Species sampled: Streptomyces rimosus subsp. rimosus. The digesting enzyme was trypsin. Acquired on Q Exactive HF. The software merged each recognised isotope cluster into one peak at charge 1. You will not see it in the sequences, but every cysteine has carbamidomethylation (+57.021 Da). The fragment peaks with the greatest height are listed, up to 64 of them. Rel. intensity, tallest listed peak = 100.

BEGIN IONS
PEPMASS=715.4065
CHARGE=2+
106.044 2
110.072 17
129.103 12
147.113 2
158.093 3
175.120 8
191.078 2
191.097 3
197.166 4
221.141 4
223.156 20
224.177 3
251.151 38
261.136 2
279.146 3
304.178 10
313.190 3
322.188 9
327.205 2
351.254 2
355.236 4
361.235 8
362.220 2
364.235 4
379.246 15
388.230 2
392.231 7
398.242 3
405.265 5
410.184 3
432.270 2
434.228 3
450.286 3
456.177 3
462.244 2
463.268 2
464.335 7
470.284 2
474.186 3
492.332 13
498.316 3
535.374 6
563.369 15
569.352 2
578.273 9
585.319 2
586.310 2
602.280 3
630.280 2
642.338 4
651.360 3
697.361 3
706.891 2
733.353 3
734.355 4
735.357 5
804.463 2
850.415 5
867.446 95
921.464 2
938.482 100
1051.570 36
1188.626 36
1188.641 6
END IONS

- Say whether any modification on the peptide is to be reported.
  None.

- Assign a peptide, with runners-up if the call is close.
  KIHIAPQGPQNAR [very high, 99%]

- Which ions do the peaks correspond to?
  110.072 is immonium H, 158.093 is y1-NH3, 175.120 is y1, 223.156 is int IH-CO, 224.177 is b2-H2O, 251.151 is int IH, 322.188 is int HIA, 351.254 is a3, 361.235 is b3-H2O, 362.220 is b3-NH3, 364.235 is int IHI, 379.246 is b3, 434.228 is y8(2+), 463.268 is b9-NH3(2+), 464.335 is a4, 492.332 is b4, 535.374 is a5, 563.369 is b5, 585.319 is y5, 586.310 is y11-NH3(2+), 642.338 is y6, 651.360 is y12(2+), 706.891 is p-NH3(2+), 850.415 is y8-NH3, 867.446 is y8, 921.464 is y9-NH3, 938.482 is y9, 1051.570 is y10, 1188.626 is y11